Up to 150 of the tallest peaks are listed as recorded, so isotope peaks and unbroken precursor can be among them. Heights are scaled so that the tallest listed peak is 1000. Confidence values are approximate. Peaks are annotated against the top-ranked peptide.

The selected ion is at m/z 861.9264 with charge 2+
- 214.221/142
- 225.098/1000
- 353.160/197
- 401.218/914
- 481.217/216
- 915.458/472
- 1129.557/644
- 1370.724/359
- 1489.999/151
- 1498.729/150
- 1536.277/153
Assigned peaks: {"401.218": "y3 +PER", "915.458": "y9", "1129.557": "y11 +VD", "225.098": "b2 +SH", "353.160": "b3 +Q", "481.217": "b4 +Q"}
Ranked matches: {"SHQQIVDAIASGDPER": 0.90}
PTMs: none | Formula: C71H115N23O27 | Theoretical neutral mass: 1721.8333 Da | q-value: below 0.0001 | Precursor neutral mass: 1721.838 Da | Order not fixed by the main ion series: S1-H2, V6-D7, A8-D13, P14-R16

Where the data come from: Species: Microbacterium sp. Conditions of this sample: strain: HG3. The protein sample was treated with trypsin for digestion. Acquired on Q Exactive HF.